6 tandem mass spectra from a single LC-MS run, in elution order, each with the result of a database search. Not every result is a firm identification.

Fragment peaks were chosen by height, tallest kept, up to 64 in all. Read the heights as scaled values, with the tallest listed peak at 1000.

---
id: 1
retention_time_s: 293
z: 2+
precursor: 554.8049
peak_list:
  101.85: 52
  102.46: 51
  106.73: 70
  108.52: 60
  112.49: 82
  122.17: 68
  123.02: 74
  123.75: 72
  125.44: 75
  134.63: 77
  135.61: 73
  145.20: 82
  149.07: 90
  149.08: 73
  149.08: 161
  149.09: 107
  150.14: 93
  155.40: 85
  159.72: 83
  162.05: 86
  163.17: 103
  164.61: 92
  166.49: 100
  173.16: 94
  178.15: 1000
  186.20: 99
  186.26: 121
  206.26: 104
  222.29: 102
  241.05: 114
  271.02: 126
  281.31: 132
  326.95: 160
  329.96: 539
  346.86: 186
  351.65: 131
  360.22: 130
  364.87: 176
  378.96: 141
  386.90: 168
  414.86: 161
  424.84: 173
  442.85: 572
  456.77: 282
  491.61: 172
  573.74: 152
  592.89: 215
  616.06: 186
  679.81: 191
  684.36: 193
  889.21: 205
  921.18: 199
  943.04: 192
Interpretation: unidentified
Precursor neutral mass: 1107.595 Da

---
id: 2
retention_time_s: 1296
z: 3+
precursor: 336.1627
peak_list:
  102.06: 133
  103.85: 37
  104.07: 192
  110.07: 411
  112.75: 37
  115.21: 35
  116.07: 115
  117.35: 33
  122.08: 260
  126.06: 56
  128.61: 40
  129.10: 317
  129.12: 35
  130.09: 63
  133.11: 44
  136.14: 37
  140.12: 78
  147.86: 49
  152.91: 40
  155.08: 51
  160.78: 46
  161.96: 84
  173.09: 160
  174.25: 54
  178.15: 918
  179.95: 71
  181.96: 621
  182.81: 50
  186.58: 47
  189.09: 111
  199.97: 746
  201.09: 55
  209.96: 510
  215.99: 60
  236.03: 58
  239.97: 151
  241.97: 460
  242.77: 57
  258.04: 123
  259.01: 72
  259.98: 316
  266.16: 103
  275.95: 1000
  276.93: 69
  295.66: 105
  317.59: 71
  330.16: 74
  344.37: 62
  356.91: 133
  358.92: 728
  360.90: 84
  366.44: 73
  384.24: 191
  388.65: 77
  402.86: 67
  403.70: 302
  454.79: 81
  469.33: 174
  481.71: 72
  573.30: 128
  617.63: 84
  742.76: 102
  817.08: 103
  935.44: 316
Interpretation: unidentified
Precursor neutral mass: 1005.466 Da

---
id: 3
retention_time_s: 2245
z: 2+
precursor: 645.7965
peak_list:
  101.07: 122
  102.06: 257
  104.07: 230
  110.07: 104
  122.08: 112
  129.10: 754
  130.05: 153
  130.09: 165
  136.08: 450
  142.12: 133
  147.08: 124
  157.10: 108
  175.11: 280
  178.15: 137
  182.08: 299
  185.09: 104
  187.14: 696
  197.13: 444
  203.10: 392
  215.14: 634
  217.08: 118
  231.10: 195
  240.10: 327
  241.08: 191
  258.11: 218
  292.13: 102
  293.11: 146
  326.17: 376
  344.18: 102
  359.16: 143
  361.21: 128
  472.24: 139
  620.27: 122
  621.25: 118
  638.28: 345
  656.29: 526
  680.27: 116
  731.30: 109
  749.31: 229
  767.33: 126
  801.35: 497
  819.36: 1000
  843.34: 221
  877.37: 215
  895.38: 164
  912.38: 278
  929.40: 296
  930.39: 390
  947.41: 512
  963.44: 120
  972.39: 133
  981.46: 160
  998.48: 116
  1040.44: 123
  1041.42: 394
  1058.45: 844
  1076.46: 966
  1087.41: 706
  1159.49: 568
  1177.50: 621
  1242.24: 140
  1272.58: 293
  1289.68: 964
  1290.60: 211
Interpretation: not identified
Precursor neutral mass: 1289.578 Da

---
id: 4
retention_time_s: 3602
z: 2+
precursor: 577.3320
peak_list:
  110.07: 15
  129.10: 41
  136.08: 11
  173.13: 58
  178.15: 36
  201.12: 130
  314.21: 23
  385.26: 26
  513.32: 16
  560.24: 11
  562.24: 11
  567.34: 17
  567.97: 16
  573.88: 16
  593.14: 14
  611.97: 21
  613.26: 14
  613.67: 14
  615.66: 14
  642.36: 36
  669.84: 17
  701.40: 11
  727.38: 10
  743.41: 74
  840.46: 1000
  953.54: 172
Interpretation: SLLPTEQPRL 98%
Mass error: -0.7 ppm; Precursor neutral mass: 1152.649 Da
Peak identities: {"840.46": "y7", "953.54": "y8", "201.12": "b2", "743.41": "y6", "173.13": "a2", "642.36": "y5", "385.26": "y3", "314.21": "b3", "513.32": "y4"}

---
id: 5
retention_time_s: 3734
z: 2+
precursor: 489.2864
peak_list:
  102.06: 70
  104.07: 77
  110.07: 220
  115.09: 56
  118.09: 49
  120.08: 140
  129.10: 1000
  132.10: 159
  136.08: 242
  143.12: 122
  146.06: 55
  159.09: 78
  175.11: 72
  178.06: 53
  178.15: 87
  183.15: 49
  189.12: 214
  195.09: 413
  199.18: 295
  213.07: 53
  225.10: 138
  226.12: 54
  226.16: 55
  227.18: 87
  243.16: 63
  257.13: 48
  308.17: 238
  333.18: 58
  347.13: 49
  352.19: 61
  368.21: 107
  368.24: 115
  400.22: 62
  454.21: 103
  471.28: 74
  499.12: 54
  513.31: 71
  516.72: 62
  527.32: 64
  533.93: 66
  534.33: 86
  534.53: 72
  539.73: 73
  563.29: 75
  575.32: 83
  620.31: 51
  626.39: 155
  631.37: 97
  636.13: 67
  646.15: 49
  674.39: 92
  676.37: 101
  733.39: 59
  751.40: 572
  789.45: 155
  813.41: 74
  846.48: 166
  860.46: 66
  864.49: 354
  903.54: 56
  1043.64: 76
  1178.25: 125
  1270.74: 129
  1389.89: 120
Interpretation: LLDKGVYGL 98%
Mass error: -1.1 ppm; Precursor neutral mass: 976.558 Da
Peak identities: {"751.40": "y7", "864.49": "y8", "199.18": "a2", "136.08": "Imm-Y", "189.12": "y2", "846.48": "b8", "132.10": "y1", "626.39": "b6", "789.45": "b7", "227.18": "b2", "527.32": "b5", "400.22": "int(DKGV)", "352.19": "y3", "733.39": "y7-H2O"}

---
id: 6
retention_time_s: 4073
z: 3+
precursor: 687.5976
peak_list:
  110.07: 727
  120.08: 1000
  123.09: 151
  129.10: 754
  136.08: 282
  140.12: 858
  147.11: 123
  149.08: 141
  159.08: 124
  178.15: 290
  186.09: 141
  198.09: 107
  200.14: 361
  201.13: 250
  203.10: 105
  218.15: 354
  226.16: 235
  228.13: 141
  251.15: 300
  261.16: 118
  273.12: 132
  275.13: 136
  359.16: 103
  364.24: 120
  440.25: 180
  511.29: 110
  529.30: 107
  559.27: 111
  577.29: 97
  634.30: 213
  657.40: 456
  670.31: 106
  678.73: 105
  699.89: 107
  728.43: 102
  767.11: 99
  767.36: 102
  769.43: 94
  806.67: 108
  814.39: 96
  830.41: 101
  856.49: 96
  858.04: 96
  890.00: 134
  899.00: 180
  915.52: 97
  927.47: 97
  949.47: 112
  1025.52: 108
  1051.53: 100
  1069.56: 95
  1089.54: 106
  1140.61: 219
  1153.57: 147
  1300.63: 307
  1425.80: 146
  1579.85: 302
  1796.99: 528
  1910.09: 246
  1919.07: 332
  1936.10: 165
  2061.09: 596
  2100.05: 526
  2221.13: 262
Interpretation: unassigned
Precursor neutral mass: 2059.771 Da

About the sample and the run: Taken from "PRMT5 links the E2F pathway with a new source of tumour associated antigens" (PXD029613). The sample was taken from Homo sapiens. Conditions of this sample: strain: HCT116; material: colon cancer cells. Enzyme field: none; sample not digested. Spectra from Orbitrap Fusion Lumos.